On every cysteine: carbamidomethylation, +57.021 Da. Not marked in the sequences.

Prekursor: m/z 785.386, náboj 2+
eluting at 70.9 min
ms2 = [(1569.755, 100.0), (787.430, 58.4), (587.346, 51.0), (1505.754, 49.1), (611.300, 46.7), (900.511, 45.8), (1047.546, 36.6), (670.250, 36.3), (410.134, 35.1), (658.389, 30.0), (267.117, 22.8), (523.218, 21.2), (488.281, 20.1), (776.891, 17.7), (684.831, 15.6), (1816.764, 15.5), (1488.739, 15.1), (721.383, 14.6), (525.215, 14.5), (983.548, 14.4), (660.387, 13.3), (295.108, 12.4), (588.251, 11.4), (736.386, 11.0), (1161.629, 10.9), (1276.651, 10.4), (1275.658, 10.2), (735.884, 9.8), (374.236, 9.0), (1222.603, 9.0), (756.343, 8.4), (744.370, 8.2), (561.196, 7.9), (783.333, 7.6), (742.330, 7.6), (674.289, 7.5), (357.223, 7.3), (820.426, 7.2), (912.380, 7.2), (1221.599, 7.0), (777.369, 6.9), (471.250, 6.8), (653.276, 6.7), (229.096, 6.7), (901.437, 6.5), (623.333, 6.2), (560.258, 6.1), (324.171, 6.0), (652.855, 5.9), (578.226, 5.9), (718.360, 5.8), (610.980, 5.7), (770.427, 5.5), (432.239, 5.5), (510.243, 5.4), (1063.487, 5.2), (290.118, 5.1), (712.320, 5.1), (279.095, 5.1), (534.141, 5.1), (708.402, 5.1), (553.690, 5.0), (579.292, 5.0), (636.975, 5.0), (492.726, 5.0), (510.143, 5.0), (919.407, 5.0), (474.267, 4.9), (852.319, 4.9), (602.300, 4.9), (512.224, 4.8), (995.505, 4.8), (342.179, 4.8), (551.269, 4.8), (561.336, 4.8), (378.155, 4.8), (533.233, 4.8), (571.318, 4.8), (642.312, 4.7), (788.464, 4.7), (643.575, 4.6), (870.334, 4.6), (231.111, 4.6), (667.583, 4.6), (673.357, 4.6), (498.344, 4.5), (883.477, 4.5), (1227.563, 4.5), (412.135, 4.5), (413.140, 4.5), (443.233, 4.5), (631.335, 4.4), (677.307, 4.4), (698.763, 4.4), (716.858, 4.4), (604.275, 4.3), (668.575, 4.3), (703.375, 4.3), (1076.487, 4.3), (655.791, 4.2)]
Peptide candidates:
1) M[+15.9949]FDLM[+15.9949]IEAVNNIK 0.99
Calculated monoisotopic mass: 1568.7579 Da | Share of listed intensity explained: 47% | Protein match: Polypeptide N-acetylgalactosaminyltransferase (GALNT3, A0AAA9S5W3) | Residues: 62-74 | Precursor neutral mass: 1568.757 Da | Residues whose order the peaks leave open: M1-F2, N11-K13
Annotation:
b2-CH4SO+	231.111
a2+	267.117
b2+	295.108
y3+	374.236
b3+	410.134
y4-NH3+	471.250
y4+	488.281
b4+	523.218
y5+	587.346
y6+	658.389
b5+	670.250
b6+	783.333
y7+	787.430
y8-NH3+	883.477
y8+	900.511
b7+	912.380
y9-CH4SO+	983.548
y9+	1047.546
y11+	1275.658
y11+ M+1	1276.651
precursor+	1569.755

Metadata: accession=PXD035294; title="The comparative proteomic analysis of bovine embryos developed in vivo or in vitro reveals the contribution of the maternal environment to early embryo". The specimen is from Bos taurus. Proteins were digested with trypsin. MS instrument: timsTOF.